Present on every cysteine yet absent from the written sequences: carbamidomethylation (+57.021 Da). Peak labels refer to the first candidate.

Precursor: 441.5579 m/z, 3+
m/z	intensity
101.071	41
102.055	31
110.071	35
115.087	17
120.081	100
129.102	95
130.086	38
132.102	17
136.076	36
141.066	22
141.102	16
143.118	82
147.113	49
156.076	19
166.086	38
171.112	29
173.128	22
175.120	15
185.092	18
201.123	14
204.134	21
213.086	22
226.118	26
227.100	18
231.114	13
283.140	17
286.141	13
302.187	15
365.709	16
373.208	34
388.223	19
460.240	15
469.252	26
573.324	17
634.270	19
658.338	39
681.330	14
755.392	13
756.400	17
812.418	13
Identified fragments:
147.113  y1
373.208  y3
460.240  y4
658.338  y6
755.392  y7
812.418  y8
171.112  b2
286.141  b3
129.102  y1-18
130.086  y1-17
143.118  a2
283.140  int(PQG)
101.071  imm(Q)
102.055  imm(E)
What it could be:
  AVDPQGPPTSPEK [99%]
Mass error: +0.4 ppm; Intensity explained: 45%; Cleavages seen: 8 of 12; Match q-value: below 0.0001; From protein: Titin isoform X1 (ttn.2, A0AC58GHF7); Position in protein: 13981-13993; Precursor neutral mass: 1321.652 Da

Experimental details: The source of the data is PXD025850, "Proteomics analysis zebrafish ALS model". This one is from Danio rerio. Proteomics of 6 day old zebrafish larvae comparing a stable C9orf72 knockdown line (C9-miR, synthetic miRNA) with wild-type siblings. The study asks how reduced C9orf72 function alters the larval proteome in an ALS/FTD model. Conditions of this sample: material: whole larvae; time: 6 days post fertilization. Protein digestion was performed with trypsin. Measurements were performed with Q Exactive as the instrument.